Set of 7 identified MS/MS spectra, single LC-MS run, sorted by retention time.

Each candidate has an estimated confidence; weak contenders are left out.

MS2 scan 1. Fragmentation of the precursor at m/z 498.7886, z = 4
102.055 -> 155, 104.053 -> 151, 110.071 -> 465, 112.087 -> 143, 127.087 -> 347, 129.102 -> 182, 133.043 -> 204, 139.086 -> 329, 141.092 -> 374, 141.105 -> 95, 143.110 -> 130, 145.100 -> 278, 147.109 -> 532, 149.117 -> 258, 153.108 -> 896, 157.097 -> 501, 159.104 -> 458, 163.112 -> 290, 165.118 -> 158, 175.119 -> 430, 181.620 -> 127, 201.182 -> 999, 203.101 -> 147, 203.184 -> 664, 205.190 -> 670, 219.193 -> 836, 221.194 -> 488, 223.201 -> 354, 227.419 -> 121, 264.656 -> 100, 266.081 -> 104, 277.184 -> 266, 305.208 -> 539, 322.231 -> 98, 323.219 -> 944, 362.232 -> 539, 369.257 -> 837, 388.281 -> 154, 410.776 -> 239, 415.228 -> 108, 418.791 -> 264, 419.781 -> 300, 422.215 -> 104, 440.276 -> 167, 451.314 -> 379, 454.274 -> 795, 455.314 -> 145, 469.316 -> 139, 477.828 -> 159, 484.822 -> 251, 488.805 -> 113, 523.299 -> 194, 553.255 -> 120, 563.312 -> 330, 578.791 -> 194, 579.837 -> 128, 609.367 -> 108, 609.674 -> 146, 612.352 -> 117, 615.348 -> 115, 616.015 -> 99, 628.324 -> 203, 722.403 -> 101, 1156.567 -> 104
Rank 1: (+304.21)-K(+304.21)VMEEC(+57.02)K(+304.21)R - 0.85
Assigned peaks:
* 102.06 = immonium E
* 104.05 = immonium M
* 112.09 = immonium R-NH3
* 133.04 = immonium C(cam)
* 175.12 = y1
* 369.26 = b1++
* 418.79 = b2++
* 578.79 = y6++
* 628.32 = y7++
* 1156.57 = y6

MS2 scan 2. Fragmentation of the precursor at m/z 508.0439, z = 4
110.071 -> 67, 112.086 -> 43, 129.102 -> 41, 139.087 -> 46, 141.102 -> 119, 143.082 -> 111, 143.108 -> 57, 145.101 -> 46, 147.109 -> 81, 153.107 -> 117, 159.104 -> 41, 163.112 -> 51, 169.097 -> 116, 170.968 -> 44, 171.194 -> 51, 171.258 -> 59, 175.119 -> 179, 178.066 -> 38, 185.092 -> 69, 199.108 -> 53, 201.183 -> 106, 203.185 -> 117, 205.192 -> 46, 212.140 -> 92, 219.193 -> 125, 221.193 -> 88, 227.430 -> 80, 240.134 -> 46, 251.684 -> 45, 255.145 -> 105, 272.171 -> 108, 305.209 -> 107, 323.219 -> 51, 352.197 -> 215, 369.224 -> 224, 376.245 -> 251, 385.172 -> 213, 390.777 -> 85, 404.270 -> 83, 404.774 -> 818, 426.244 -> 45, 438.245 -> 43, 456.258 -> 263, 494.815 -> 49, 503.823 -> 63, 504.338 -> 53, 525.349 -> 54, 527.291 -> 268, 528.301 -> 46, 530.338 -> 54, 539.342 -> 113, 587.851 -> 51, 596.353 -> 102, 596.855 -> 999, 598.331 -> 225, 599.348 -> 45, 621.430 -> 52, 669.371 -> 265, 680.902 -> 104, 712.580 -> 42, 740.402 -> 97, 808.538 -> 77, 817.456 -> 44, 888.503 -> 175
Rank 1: (+304.21)-AK(+304.21)PTADPAAAASPPR - 0.99
Assigned peaks:
* 112.09 = immonium R-NH3
* 141.10 = PA-CO internal
* 143.08 = AA internal
* 169.10 = PA internal
* 175.12 = y1
* 185.09 = SP internal
* 199.11 = PT internal
* 240.13 = PAA internal
* 255.15 = y2-NH3
* 272.17 = y2
* 305.21 = tag ion
* 352.20 = y3-NH3
* 369.22 = y3
* 376.25 = b1
* 385.17 = PTAD internal
* 404.77 = b2++
* 438.25 = y4-H2O
* 456.26 = y4
* 494.82 = b4-H2O++
* 503.82 = b4++
* 527.29 = y5
* 530.34 = b5-H2O++
* 539.34 = b5++
* 587.85 = b6-H2O++
* 596.86 = b6++
* 598.33 = y6
* 669.37 = y7
* 680.90 = b8++
* 740.40 = y8
* 808.54 = b2

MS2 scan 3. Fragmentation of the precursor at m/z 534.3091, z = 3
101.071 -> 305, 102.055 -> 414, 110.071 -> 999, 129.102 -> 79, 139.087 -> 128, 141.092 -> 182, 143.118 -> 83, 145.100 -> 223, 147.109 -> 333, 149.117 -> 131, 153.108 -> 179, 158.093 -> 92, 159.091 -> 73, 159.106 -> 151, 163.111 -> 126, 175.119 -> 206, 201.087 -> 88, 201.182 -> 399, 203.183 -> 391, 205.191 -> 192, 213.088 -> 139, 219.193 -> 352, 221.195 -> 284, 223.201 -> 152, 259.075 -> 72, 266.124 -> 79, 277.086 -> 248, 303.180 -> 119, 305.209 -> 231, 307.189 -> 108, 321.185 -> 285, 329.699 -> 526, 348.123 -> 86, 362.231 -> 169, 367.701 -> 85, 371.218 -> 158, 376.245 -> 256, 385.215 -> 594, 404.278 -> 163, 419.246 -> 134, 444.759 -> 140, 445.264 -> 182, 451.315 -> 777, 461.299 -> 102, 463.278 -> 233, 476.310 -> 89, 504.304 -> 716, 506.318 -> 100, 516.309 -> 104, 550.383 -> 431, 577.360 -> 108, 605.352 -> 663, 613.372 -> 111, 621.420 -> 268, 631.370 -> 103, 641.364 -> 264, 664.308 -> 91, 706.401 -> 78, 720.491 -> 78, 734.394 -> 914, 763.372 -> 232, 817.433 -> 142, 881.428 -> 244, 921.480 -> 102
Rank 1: (+304.21)-GTAAEM(+15.99)VAVK(+304.21) - 0.99
Assigned peaks:
* 102.06 = immonium E
* 305.21 = tag ion
* 348.12 = AEM(+15.99) internal
* 362.23 = b1
* 445.26 = b2-H2O
* 451.32 = y1
* 463.28 = b2
* 506.32 = a3
* 516.31 = b3-H2O
* 550.38 = y2
* 577.36 = a4
* 605.35 = b4
* 621.42 = y3
* 706.40 = a5
* 720.49 = y4
* 734.39 = b5
* 817.43 = b6-CH4SO
* 881.43 = b6

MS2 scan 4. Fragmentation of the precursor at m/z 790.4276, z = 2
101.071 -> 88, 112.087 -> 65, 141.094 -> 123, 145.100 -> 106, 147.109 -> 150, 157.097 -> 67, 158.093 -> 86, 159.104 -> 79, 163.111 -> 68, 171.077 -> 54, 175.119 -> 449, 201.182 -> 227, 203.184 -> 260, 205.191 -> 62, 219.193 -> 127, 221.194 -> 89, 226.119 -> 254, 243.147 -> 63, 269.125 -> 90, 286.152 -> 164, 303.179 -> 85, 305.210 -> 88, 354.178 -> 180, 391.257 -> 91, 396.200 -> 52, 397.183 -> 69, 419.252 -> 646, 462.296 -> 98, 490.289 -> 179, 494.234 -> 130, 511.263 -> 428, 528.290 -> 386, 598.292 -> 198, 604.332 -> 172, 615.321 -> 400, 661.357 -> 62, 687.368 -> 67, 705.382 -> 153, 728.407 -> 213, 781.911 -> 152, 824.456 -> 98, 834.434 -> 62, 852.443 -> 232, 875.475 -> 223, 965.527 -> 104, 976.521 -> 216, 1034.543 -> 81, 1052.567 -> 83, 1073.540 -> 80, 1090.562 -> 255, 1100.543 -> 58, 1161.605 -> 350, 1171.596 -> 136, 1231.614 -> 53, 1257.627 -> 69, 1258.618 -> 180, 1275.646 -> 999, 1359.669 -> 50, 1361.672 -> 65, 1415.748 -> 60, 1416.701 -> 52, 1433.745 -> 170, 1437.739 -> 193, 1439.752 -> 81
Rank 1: (+304.21)-NANTFISPQQR - 0.99
Assigned peaks:
* 101.07 = immonium Q
* 112.09 = immonium R-NH3
* 158.09 = y1-NH3
* 175.12 = y1
* 226.12 = PQ internal
* 286.15 = y2-NH3
* 303.18 = y2
* 305.21 = tag ion
* 354.18 = PQQ internal
* 391.26 = a1
* 419.25 = b1
* 462.30 = a2
* 490.29 = b2
* 511.26 = y4-NH3
* 528.29 = y4
* 598.29 = y5-NH3
* 604.33 = b3
* 615.32 = y5
* 687.37 = b4-H2O
* 705.38 = b4
* 728.41 = y6
* 781.91 = p-NH3++
* 824.46 = a5
* 834.43 = b5-H2O
* 852.44 = b5
* 875.48 = y7
* 965.53 = b6
* 976.52 = y8
* 1034.54 = b7-H2O
* 1052.57 = b7
* 1073.54 = y9-NH3
* 1090.56 = y9
* 1161.61 = y10

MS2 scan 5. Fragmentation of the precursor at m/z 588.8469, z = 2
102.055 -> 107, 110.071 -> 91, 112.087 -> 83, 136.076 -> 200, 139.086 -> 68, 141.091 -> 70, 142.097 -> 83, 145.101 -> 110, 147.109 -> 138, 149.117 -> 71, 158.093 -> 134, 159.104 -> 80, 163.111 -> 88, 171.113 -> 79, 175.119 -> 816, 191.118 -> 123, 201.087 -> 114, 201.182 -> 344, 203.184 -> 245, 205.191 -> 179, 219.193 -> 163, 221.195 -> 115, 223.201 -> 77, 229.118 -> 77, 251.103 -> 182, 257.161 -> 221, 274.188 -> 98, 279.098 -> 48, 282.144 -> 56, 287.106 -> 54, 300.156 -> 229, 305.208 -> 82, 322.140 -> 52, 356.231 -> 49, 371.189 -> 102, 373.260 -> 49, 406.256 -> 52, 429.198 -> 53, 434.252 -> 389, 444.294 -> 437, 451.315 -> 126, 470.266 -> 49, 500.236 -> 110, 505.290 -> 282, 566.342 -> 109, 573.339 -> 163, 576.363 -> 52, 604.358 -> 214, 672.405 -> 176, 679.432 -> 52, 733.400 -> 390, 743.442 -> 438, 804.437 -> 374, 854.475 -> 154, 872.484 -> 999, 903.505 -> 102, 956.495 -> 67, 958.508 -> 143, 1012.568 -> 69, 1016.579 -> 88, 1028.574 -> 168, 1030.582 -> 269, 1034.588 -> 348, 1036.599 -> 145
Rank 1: (+304.21)-EAVEAVVR - 0.99
Assigned peaks:
* 102.06 = immonium E
* 112.09 = immonium R-NH3
* 158.09 = y1-NH3
* 171.11 = AV internal
* 175.12 = y1
* 201.09 = EA internal
* 229.12 = VE internal
* 257.16 = y2-NH3
* 274.19 = y2
* 282.14 = AVE-H2O internal
* 300.16 = AVE internal
* 356.23 = y3-NH3
* 373.26 = y3
* 406.26 = a1
* 434.25 = b1
* 444.29 = y4
* 505.29 = b2
* 573.34 = y5
* 576.36 = a3
* 604.36 = b3
* 672.41 = y6
* 733.40 = b4
* 743.44 = y7
* 804.44 = b5
* 903.51 = b6

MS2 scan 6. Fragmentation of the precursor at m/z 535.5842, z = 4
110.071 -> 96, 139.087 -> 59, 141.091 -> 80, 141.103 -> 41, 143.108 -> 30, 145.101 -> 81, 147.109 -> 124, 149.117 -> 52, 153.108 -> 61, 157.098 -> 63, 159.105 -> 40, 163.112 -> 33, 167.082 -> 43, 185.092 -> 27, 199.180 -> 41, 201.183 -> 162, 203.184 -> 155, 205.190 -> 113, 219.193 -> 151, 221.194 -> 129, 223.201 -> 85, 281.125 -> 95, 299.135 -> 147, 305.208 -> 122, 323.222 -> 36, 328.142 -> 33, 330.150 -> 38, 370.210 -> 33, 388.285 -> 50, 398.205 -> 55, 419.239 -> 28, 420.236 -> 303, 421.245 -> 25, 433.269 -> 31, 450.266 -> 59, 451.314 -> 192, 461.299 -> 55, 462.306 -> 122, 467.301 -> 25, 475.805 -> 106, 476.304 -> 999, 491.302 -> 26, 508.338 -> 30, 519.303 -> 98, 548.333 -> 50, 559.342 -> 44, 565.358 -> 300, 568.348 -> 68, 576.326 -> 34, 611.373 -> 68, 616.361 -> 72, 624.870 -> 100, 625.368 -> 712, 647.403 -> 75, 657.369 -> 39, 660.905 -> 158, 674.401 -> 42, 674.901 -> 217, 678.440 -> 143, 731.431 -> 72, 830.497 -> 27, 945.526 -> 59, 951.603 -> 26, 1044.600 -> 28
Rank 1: (+304.21)-DVK(+304.21)PSNVLINK(+304.21) - 0.99
Assigned peaks:
* 157.10 = PS-CO internal
* 167.08 = PS-H2O internal
* 185.09 = PS internal
* 281.13 = PSN-H2O internal
* 299.14 = PSN internal
* 305.21 = tag ion
* 420.24 = b1
* 451.31 = y1
* 467.30 = b3-H2O++
* 476.30 = b3++
* 519.30 = b2
* 548.33 = y2-NH3
* 559.34 = b5-H2O++
* 565.36 = y2
* 568.35 = b5++
* 616.36 = b6-H2O++
* 625.37 = b6++
* 674.90 = b7++
* 678.44 = y3
* 731.43 = K(+304.21)PSN internal
* 951.60 = b3

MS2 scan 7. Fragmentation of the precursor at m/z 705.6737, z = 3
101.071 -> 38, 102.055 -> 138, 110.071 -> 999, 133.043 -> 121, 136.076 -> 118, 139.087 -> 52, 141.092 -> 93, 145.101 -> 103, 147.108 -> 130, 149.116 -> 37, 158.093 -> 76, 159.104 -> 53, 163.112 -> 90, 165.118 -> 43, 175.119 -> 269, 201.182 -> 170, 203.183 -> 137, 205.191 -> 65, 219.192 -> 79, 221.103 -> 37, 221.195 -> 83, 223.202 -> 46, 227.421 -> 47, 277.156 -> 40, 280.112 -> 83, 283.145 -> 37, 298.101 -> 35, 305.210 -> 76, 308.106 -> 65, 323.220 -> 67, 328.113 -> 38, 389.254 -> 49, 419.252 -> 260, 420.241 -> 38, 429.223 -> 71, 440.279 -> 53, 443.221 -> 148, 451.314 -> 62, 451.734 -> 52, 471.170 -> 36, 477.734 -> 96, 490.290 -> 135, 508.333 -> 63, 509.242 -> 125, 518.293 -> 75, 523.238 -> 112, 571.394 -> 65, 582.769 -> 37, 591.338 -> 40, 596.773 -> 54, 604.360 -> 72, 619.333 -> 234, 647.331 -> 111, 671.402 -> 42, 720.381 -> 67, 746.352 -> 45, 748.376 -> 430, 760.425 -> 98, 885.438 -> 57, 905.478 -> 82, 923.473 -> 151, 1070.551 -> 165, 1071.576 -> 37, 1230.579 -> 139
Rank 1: (+304.21)-NAEEHC(+57.02)FYIEETLR - 0.99
Assigned peaks:
* 102.06 = immonium E
* 110.07 = immonium H
* 133.04 = immonium C(cam)
* 136.08 = immonium Y
* 158.09 = y1-NH3
* 175.12 = y1
* 277.16 = YI internal
* 280.11 = C(+57.02)F-CO internal
* 305.21 = tag ion
* 308.11 = C(+57.02)F internal
* 389.25 = y3
* 419.25 = b1
* 443.22 = b5++
* 471.17 = C(+57.02)FY internal
* 490.29 = b2
* 518.29 = y4
* 523.24 = b6++
* 591.34 = a3
* 596.77 = b7++
* 619.33 = b3
* 647.33 = y5
* 720.38 = a4
* 748.38 = b4
* 760.43 = y6
* 885.44 = b5
* 905.48 = y7-H2O
* 923.47 = y7
* 1070.55 = y8
* 1230.58 = y9

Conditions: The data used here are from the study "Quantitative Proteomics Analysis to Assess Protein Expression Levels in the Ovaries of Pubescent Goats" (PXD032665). The sample originates from Capra hircus. The study compares ovarian protein abundance between prepubertal and pubertal goats of an indigenous breed to find proteins linked to puberty onset. Left ovaries from three prepubertal and three pubertal goats were labelled with iTRAQ, pooled and analysed together by LC-MS/MS. Recorded for this sample: strain: Anhui white goat; material: ovary; itraq mix: prepubertal and pubertal ovaries. Enzyme: trypsin. Note that the instrument was Q Exactive HF.